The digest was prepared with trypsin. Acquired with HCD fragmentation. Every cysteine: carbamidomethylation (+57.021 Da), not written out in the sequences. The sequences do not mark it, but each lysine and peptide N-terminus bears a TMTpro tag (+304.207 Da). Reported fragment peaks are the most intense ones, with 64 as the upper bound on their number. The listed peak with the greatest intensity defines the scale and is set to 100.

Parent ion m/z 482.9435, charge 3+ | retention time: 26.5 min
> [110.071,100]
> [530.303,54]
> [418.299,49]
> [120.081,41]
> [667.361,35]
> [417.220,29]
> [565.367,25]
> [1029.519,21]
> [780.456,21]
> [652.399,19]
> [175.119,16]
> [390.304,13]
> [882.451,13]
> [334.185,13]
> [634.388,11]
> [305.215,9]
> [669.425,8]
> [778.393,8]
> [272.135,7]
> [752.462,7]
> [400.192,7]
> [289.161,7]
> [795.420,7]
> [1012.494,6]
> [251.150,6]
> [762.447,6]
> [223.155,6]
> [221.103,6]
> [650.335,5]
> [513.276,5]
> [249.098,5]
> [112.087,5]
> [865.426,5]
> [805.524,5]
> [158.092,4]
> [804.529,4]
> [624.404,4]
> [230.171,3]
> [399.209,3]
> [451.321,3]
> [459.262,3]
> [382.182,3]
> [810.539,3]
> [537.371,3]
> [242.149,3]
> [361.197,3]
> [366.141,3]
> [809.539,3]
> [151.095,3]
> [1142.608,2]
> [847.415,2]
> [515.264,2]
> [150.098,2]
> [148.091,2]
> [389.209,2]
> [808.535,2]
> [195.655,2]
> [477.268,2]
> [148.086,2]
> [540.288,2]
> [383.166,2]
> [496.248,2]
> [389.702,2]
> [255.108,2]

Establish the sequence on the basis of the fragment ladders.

Precursor m/z = 482.9435, charge = 3+, neutral mass = 1445.809 Da.

Beginning at water plus a proton (19.018), read the y ions from the C-terminus:
y1 175.119: +156.101 = R
y2 289.161: +114.042 = N
y3 417.220: +128.059 = Q
y4 530.303: +113.083 = L/I
y5 667.361: +137.058 = H
y6 795.420: +128.059 = Q
y7 882.451: +87.031 = S
y8 1029.519: +147.068 = F
Gap from the last y ion to MH+: 417.30 = L/I with the terminal +304.21

We read the b series from the N-terminus, starting from a proton (1.007):
b1 418.299: +417.292 = L/I with the terminal +304.21
b2 565.367: +147.068 = F
b3 652.399: +87.032 = S
b4 780.456: +128.057 = Q

The peptide IFSQHLQNR is the match, with a theoretical mass of 1445.806 Da. These steps cannot tell L from I.

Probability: 0.99
Annotation:
  110.07 H immonium
  530.30 y4
  418.30 b1
  120.08 F immonium
  667.36 y5
  417.22 y3
  565.37 b2
  1029.52 y8
  780.46 b4
  652.40 b3
  175.12 y1
  390.30 a1
  882.45 y7
  334.19 y5(2+)
  634.39 b3-H2O
  305.22 cleaved tag
  778.39 y6-NH3
  272.14 y2-NH3
  752.46 a4
  400.19 y3-NH3
  289.16 y2
  795.42 y6
  1012.49 y8-NH3
  251.15 internal-HL
  762.45 b4-H2O
  223.16 internal-HL-CO
  650.34 y5-NH3
  513.28 y4-NH3
  112.09 R-NH3 immonium
  865.43 y7-NH3
  158.09 y1-NH3
  624.40 a3
  399.21 y3-H2O
  459.26 b5(2+)
  537.37 a2
  242.15 internal-LQ
  515.26 y8(2+)
  477.27 prec-NH3(3+)
  389.70 y6-NH3(2+)